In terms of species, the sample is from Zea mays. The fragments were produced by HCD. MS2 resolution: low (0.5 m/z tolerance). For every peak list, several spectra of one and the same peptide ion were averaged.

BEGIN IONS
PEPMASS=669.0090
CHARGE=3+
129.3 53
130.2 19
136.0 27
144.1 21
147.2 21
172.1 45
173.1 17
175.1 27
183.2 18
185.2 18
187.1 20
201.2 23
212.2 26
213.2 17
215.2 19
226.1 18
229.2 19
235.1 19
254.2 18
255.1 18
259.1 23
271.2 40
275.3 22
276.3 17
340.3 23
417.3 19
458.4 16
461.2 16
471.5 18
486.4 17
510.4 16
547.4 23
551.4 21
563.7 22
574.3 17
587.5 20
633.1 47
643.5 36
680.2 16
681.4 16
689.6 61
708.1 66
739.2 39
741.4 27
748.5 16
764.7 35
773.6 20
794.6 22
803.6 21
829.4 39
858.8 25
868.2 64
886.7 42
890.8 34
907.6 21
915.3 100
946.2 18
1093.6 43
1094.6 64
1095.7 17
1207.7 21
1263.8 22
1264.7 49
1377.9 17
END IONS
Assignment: NGVEEVLGLGELN[+0.9840]EFEKK, very high
Elemental formula: C88H141N21O32
Theoretical neutral mass: 2004.0052 Da
Explained intensity: 36%
Order not shown by the fragments: G10-E14, F15-E16
Matched peaks:
m/z 147.2: y1
m/z 275.3: y2
m/z 551.4: y4
m/z 1094.6: y9
m/z 1207.7: y10
m/z 1264.7: y11
m/z 633.1: y11++
m/z 689.6: y12++
m/z 739.2: y13++
m/z 803.6: y14++
m/z 868.2: y15++
m/z 946.2: y17++
m/z 172.1: b2
m/z 271.2: b3
m/z 741.4: b7
m/z 794.6: y14-H2O++
m/z 254.2: b3-NH3
m/z 144.1: a2
m/z 1095.7: y9 13C